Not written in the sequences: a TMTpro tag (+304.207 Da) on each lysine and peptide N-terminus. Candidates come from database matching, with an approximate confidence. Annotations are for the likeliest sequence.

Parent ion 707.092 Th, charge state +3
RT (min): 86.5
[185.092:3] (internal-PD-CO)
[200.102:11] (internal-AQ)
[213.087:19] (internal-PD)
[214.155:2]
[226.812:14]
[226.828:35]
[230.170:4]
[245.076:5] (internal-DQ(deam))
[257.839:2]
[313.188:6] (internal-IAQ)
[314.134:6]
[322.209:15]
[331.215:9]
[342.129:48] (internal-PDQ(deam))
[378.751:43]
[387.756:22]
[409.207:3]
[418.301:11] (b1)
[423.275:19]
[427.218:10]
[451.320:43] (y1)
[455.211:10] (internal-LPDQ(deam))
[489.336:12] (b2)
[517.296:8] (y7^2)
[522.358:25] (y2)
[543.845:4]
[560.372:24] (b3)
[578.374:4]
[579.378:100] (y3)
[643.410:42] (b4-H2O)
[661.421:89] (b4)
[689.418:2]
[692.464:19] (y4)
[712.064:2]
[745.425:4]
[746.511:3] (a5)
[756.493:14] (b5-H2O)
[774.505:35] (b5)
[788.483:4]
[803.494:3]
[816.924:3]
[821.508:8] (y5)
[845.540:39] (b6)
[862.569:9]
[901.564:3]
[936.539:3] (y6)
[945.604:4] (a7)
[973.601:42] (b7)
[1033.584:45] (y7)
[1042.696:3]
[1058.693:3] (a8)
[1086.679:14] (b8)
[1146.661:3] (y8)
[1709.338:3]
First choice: LAATIAQLPDQ(deam)IGAK
Estimated confidence: 99%
Calculated monoisotopic mass: 2118.2546 Da
Intensity explained: 75%
Cleavages seen: 14 of 14
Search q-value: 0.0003
Neutral mass: 2118.254 Da
Stretches of unproven order: none

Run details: The proteins had been digested by trypsin. Mass spectrometer: Orbitrap Fusion Lumos.